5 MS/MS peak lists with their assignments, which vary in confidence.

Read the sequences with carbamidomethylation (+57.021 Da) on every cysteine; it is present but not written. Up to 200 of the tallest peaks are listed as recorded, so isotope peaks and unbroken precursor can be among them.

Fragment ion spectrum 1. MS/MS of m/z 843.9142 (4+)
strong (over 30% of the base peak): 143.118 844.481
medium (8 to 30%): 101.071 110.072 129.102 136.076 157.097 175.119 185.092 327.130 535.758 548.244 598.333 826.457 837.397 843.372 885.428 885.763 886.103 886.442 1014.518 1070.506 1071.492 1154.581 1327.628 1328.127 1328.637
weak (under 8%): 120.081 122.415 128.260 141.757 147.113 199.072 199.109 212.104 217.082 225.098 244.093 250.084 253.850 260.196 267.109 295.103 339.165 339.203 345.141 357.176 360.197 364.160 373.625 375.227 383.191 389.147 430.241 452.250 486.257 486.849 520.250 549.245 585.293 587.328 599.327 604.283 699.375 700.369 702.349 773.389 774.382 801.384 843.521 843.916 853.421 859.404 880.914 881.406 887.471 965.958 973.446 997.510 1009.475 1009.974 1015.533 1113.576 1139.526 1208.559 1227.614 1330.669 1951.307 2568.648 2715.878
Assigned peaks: a2 143.12; imm(H) 110.07; y10 1070.51; y6 598.33; y25+++ 885.43; y25+++ 13C 885.76; y25+++ 13C2 886.10; internal-PS 185.09; y25++ 13C2 1328.64; internal-PSPEH 548.24; y25+++ 13C3 886.44; y25++ 13C 1328.13; y25++ 1327.63; internal-PS-CO 157.10; y10++ 535.76; y1 175.12; y15++ 837.40; internal-PEH 364.16; y4 430.24; b5 452.25; y19++ 13C 1009.97; y8 859.40; y7 699.38; y9 973.45; y16++ 880.91; internal-PSPEH 13C 549.25; y18++ 965.96; y19++ 1009.48; internal-SH 225.10; internal-ES-H2O 199.07; internal-PN 212.10; y11++ 604.28; internal-EH 267.11; internal-PT 199.11; internal-ES 217.08
First choice: GIPSPEHPPTIVESGLSHELSHPNCTPAPGTR at M+1
Conf.: strong, 90%
PTMs: only the fixed ones
Share of listed intensity explained: 47%
Order taken from the database: G1-P5, E6-H7, P8-E13, G15-L16, H18-S21, P27-A28, P29-T31

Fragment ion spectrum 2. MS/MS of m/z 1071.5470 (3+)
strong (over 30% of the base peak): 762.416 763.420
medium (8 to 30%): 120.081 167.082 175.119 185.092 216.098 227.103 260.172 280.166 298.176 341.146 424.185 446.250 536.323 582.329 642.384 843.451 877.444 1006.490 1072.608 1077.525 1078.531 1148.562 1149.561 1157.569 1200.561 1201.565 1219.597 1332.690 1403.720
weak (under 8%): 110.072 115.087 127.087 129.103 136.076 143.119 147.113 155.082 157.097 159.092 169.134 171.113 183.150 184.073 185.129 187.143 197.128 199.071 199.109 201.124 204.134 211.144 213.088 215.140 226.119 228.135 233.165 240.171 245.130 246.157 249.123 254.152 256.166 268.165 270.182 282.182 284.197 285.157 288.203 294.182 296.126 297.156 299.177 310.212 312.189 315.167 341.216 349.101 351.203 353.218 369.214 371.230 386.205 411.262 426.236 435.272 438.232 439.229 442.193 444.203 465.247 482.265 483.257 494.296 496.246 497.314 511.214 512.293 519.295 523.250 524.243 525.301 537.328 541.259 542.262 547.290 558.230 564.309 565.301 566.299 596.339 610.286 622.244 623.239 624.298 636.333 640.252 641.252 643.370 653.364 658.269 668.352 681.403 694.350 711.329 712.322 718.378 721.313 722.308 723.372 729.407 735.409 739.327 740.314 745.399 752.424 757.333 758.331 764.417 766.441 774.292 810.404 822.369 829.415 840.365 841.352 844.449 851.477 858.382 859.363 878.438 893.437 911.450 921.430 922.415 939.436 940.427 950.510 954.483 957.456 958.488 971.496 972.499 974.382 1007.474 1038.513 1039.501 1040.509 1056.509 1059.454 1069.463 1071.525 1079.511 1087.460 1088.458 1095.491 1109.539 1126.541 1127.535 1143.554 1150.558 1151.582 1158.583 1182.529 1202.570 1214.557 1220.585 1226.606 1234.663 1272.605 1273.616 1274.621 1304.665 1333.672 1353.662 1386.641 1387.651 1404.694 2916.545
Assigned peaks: y6 762.42; y6 13C 763.42; y9 1077.53; internal-PEN 341.15; y10 1148.56; y1 175.12; y11 1219.60; y8 1006.49; y7 877.44; imm(F) 120.08; y10 13C 1149.56; y13 1403.72; y9 13C 1078.53; internal-PE 227.10; internal-SP 185.09; y4 536.32; internal-SP-H2O 167.08; y12 1332.69; internal-NT 216.10; internal-VG-CO 129.10; y6 13C2 764.42; b7-NH3 740.31; b7-H2O 739.33; b9-NH3 940.43; internal-GP 155.08; b9 957.46; internal-PENTV 541.26; internal-PL-CO 183.15; internal-LT 215.14; internal-PENT 442.19; internal-NTV 315.17; b7 13C 758.33; b10-NH3 1039.50; internal-PL 211.14; b7 757.33; y2 288.20; internal-TV 201.12; b9-H2O 939.44; internal-LT-CO 187.14; y3 435.27; y10 13C2 1150.56; internal-ALA 256.17; internal-TVVA 371.23; internal-AL 185.13; b3-H2O 296.13; internal-GPL 268.17; internal-LT-H2O 197.13; internal-VVA 270.18; internal-GPLT 369.21; internal-NTV-H2O 297.16; internal-PE-CO 199.11; internal-AVG 228.14; internal-VA 171.11; internal-GP-CO 127.09; b8-NH3 841.35; internal-PENTV 13C 542.26; internal-DP 213.09; b10-H2O 1038.51; internal-VG 157.10; y4 13C 537.33; internal-VAL 284.20; b2-H2O 199.07; y4-NH3 519.30; b8 858.38; b6 658.27; b10-NH3 13C 1040.51; internal-VA-CO 143.12; internal-TF 249.12; y7++ 439.23; internal-VGP 254.15
First choice: ESPENTVTVVAVGPLTN[Deamidated]VALAAAEDPETFLR at M+1
Conf.: moderate, 70%
Close rivals: ESPENTVTVVAVGPLTNVALAAAEDPETFLR at M+2 - very weak, 20%
Either deamidation, or the instrument picked a heavier isotope.

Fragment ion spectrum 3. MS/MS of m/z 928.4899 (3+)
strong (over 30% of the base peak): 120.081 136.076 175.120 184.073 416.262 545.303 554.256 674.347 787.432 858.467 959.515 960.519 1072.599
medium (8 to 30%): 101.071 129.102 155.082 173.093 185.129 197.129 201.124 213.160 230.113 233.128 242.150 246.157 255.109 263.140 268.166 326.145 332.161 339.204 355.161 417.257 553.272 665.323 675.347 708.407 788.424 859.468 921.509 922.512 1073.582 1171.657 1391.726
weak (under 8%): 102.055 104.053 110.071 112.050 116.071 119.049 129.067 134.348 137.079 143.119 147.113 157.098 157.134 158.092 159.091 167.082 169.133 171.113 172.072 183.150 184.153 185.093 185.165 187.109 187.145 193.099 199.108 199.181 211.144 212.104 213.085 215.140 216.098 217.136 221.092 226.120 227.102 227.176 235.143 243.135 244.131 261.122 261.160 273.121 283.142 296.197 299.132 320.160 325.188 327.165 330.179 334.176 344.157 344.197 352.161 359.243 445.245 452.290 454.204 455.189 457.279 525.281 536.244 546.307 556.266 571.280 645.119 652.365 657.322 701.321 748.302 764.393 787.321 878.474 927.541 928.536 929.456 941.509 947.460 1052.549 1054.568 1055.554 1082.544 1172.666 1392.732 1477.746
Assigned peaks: imm(Y) 136.08; y9 959.52; y7 787.43; imm(F) 120.08; y8 858.47; y6 674.35; y10 1072.60; y5 545.30; y9 13C 960.52; y4 416.26; b7-NH3 554.26; y1 175.12; internal-PYA 332.16; y2 246.16; b3-H2O 255.11; imm(Q) 101.07; internal-LT-H2O 197.13; p++ 1391.73; internal-PY-CO 233.13; y11 1171.66; b7-H2O 553.27; internal-GV-CO 129.10; internal-ALG 242.15; b4-H2O 326.15; y8 13C 859.47; internal-TA 173.09; internal-VL 213.16; internal-AL 185.13; y6 13C 675.35; internal-YV 263.14; internal-TQ 230.11; internal-TA-H2O 155.08; internal-LT 215.14; internal-YV-CO 235.14; internal-VL-CO 185.17; internal-QP 226.12; internal-LG 171.11; b4 344.16; b7 571.28; internal-PY 261.12; y11 13C 1172.67; imm(Y) 13C 137.08; internal-AL-CO 157.13; internal-LGY 334.18; b3 273.12; internal-GYV 320.16; y1-NH3 158.09; internal-NT 216.10; b6-NH3 455.19; y9-H2O 941.51; b10 947.46; internal-PYAL 445.25; b8-NH3 701.32; imm(E) 102.06; y5 13C 546.31; internal-LG-CO 143.12; internal-TAA 244.13; y3 359.24; internal-GY 221.09; internal-LE 243.14; internal-GV 157.10; internal-LT-CO 187.15; internal-TQP 327.17; y6-NH3 657.32; internal-GY-CO 193.10; b6-H2O 454.20; internal-AG 129.07; internal-TQ-H2O 212.10; b2 172.07
First choice: GNTAAGVFTQPYALGYVLTALEEGIAR at M+1
Conf.: very strong, 99%
PTMs: none
Share of listed intensity explained: 73%
Order taken from the database: G1-N2, A5-V7, F8-Q10, P11-Y16

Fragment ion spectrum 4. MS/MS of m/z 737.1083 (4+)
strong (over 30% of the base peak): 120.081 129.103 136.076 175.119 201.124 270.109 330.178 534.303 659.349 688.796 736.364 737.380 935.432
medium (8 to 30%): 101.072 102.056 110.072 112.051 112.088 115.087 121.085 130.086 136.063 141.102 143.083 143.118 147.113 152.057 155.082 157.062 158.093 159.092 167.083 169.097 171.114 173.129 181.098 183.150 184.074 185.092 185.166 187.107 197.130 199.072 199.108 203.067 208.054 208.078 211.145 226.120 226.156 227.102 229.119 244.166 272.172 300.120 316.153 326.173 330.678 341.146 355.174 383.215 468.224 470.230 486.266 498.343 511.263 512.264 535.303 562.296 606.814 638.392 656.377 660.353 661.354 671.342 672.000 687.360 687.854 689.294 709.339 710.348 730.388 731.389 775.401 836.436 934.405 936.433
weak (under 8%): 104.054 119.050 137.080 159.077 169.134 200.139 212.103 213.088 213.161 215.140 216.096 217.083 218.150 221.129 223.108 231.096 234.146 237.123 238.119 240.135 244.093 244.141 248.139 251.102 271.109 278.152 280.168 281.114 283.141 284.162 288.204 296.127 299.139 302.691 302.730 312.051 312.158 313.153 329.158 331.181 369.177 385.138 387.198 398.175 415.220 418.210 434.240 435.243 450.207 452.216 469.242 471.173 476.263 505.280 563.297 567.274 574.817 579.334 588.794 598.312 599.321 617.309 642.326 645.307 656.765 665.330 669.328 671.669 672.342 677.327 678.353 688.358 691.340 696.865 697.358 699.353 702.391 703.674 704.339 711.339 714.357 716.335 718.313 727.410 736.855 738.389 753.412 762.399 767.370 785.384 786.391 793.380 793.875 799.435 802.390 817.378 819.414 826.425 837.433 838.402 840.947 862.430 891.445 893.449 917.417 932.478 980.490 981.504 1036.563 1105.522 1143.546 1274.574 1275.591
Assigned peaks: imm(Y) 136.08; y7 659.35; y1 175.12; y7++ 330.18; y7 13C 660.35; imm(E) 102.06; y6 562.30; a3 244.17; y8 730.39; b2 171.11; internal-APG 226.12; y7++ 13C 330.68; a2 143.12; y1-NH3 158.09; imm(R-NH3) 112.09; y8 13C 731.39; y7 13C2 661.35; b5-H3PO4 470.23; imm(Y) 13C 137.08; b15-H2O++ 802.39; internal-PGAG 283.14; y10 980.49; y9 893.45; internal-PVS 284.16; y7-NH3 642.33; p++++ 736.86; b21++ 1143.55; y6 13C 563.30; b6-H3PO4 567.27; b4-H2O 369.18; b15-H3PO4++ 762.40; b25-H2O++ 1275.59; y4 434.24; b13-H2O++ 677.33; y5 505.28; y7++ 13C2 331.18
First choice: LGTDT[Phospho]PPVRPVSAYSLTESYAPGAGTTR at M+1
Conf.: weak, 50%
Close rivals: LGT[Phospho]DTPPVRPVSAYSLTESYAPGAGTTR at M+1 - very weak, 10%; LGTDTPPVRPVS[Phospho]AYSLTESYAPGAGTTR at M+1 - very weak, 10%; LGTDTPPVRPVSAY[Phospho]SLTESYAPGAGTTR at M+1 - very weak, 10%; something unlisted - very weak, 20%
The peaks do not settle the modification site.

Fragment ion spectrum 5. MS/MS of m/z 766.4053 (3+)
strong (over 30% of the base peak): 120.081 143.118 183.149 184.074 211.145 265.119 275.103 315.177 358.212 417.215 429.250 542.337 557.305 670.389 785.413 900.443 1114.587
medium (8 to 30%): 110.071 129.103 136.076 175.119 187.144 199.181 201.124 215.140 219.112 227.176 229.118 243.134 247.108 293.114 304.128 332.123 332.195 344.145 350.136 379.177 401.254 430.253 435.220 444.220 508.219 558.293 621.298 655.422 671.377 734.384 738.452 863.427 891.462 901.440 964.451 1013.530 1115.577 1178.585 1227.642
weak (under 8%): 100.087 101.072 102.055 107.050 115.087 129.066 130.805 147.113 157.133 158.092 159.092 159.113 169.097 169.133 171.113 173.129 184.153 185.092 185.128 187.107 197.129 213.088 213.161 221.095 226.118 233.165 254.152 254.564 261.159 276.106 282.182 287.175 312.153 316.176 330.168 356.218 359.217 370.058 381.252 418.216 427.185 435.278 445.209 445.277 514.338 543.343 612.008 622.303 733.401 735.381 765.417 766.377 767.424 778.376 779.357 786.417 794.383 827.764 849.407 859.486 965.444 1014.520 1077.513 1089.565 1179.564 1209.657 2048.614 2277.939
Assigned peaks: internal-PIFA 429.25; b2-H2O 275.10; y8-CH4SO 900.44; internal-PIF 358.21; imm(F) 120.08; a2 265.12; y3-CH4SO 315.18; internal-PIFAI 542.34; y5-CH4SO 557.31; y6-CH4SO 670.39; y7-CH4SO 785.41; imm(Y) 136.08; y4-CH4SO 444.22; b3 350.14; y1 175.12; y5 621.30; y8-CH4SO 13C 901.44; y8 964.45; internal-PIFA 13C 430.25; y4 508.22; y9-CH4SO 1013.53; y3 379.18; b2 293.11; y6 734.38; internal-IFA 332.20; b3-H2O 332.12; internal-PIFAIL 655.42; b8 891.46; y10 1178.59; internal-LDD 344.15; y1-NH3 158.09; y6 13C 735.38; internal-PIFAI 13C 543.34; y7-CH4SO 13C 786.42; b2-H2O 13C 276.11; y7 849.41; b4-H2O 445.21; internal-TLD-H2O 312.15; internal-PIF 13C 359.22; internal-TLD 330.17; y9 1077.51; y5 13C 622.30; internal-IIE 356.22; a1 102.06; internal-GIPI 381.25
First choice: EYGIPIFAILTLDDIIEGM[Oxidation]R at M+2
Conf.: very strong, 99%
PTMs: oxidation on M19
Share of listed intensity explained: 55%
Order taken from the database: E1-Y2, I4-A8, G18-M19

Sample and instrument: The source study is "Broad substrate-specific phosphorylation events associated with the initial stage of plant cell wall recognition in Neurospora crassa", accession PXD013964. Sample source (organism): Neurospora crassa. The protease here was trypsin. Acquired on Q Exactive.